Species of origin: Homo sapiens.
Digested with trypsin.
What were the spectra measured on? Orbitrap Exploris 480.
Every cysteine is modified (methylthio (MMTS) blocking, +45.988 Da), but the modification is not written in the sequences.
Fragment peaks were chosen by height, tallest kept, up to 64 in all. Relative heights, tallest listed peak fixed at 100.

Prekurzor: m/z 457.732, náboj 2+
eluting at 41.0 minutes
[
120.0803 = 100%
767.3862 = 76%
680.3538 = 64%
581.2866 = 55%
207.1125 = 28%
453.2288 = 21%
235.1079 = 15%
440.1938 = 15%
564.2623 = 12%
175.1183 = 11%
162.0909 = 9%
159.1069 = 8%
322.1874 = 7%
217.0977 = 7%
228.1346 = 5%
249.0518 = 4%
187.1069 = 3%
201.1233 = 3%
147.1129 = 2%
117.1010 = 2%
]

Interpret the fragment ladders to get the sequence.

The neutral mass of the precursor (m/z 457.732, 2+) is 913.449 Da.

y series, read from the C-terminus, starting from water plus a proton (19.018):
y1 175.1183: +156.1005 = R
y2 322.1874: +147.0691 = F
y3 453.2288: +131.0414 = M
y4 581.2866: +128.0578 = Q
y5 680.3538: +99.0672 = V
y6 767.3862: +87.0324 = S
MH+ minus the last y ion: 147.07 = F

Match = FSVQMFR, mass (calc.) = 913.448 Da.

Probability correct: 0.99
Fragment matches:
175.1183 → y1+
322.1874 → y2+
453.2288 → y3+
581.2866 → y4+
680.3538 → y5+
767.3862 → y6+
235.1079 → b2+
564.2623 → y4-NH3+
217.0977 → b2-H2O+
207.1125 → a2+
187.1069 → int(SV)
228.1346 → int(VQ)
120.0803 → immonium F